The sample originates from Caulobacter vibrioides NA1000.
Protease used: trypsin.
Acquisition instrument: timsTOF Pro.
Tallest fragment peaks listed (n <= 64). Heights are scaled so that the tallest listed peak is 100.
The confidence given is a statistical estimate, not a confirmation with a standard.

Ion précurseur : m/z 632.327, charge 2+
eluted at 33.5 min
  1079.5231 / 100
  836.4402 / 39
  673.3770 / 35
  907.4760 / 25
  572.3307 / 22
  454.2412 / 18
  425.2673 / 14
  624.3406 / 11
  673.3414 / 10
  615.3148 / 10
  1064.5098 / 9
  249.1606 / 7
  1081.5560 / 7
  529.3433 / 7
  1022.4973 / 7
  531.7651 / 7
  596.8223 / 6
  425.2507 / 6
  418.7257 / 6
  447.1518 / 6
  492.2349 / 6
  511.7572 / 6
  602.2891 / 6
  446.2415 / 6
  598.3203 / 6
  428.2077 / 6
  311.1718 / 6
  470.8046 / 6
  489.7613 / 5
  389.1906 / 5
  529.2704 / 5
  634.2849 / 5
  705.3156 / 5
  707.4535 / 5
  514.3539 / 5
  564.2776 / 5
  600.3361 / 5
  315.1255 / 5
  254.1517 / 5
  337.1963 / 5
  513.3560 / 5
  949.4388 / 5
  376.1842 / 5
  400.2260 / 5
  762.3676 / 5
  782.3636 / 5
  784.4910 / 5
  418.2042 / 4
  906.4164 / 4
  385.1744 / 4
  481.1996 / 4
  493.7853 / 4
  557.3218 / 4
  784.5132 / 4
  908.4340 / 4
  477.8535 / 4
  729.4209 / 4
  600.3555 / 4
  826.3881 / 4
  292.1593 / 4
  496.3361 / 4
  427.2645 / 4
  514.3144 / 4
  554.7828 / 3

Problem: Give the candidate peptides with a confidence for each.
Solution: ALGDAYTFHLR
Confidence: 0.99

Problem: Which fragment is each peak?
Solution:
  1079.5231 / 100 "y9"
  836.4402 / 39 "y6"
  673.3770 / 35 "y5"
  907.4760 / 25 "y7"
  572.3307 / 22 "y4"
  454.2412 / 18 "y7²⁺"
  425.2673 / 14 "y3"
  624.3406 / 11 "unknown"
  673.3414 / 10 "unknown"
  615.3148 / 10 "unknown"
  1064.5098 / 9 "unknown"
  249.1606 / 7 "unknown"
  1081.5560 / 7 "unknown"
  529.3433 / 7 "unknown"
  1022.4973 / 7 "y8"
  531.7651 / 7 "unknown"
  596.8223 / 6 "unknown"
  425.2507 / 6 "unknown"
  418.7257 / 6 "y6²⁺"
  447.1518 / 6 "unknown"
  492.2349 / 6 "unknown"
  511.7572 / 6 "y8²⁺"
  602.2891 / 6 "unknown"
  446.2415 / 6 "unknown"
  598.3203 / 6 "unknown"
  428.2077 / 6 "b5"
  311.1718 / 6 "unknown"
  470.8046 / 6 "unknown"
  489.7613 / 5 "unknown"
  389.1906 / 5 "unknown"
  529.2704 / 5 "unknown"
  634.2849 / 5 "unknown"
  705.3156 / 5 "unknown"
  707.4535 / 5 "unknown"
  514.3539 / 5 "unknown"
  564.2776 / 5 "unknown"
  600.3361 / 5 "unknown"
  315.1255 / 5 "unknown"
  254.1517 / 5 "unknown"
  337.1963 / 5 "y5²⁺"
  513.3560 / 5 "unknown"
  949.4388 / 5 "unknown"
  376.1842 / 5 "unknown"
  400.2260 / 5 "unknown"
  762.3676 / 5 "unknown"
  782.3636 / 5 "unknown"
  784.4910 / 5 "unknown"
  418.2042 / 4 "unknown"
  906.4164 / 4 "unknown"
  385.1744 / 4 "unknown"
  481.1996 / 4 "unknown"
  493.7853 / 4 "unknown"
  557.3218 / 4 "unknown"
  784.5132 / 4 "unknown"
  908.4340 / 4 "unknown"
  477.8535 / 4 "unknown"
  729.4209 / 4 "unknown"
  600.3555 / 4 "unknown"
  826.3881 / 4 "unknown"
  292.1593 / 4 "unknown"
  496.3361 / 4 "unknown"
  427.2645 / 4 "unknown"
  514.3144 / 4 "unknown"
  554.7828 / 3 "unknown"